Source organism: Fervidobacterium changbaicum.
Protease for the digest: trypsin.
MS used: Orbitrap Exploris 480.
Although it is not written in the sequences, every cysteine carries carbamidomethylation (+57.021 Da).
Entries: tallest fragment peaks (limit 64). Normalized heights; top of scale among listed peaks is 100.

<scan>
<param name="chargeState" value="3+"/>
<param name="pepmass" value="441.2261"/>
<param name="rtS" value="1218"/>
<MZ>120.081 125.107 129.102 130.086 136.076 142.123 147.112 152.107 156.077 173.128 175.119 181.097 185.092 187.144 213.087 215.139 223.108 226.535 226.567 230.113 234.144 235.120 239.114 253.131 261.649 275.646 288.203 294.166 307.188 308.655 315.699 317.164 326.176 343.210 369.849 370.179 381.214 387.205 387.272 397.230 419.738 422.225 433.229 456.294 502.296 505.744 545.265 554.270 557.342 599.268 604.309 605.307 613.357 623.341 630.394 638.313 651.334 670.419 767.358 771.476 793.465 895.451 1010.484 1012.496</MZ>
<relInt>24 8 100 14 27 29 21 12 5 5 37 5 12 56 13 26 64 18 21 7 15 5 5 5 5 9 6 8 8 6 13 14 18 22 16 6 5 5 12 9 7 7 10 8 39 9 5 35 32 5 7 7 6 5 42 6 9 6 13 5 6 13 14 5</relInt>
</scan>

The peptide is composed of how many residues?
11 residues in total.

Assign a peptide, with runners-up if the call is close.
1. LTPDKEEQFSK: 99%

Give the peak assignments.
immonium F 120.081
y1-H2O 129.102
y1-NH3 130.086
y1 147.112
a2 187.144
b2 215.139
y2 234.144
y9^3 369.849
y3 381.214
y8^2 505.744
y9-H2O^2 545.265
y9^2 554.270
int. PDKEE 599.268
y5 638.313
y6 767.358
y7 895.451
y8 1010.484
Likely co-fragmented peptide: RHQQTITIPAR [z=3] - y1 175.119, b2 294.166, y3 343.210, b3 422.225, y4 456.294, y5 557.342, b5 651.334, y7 771.476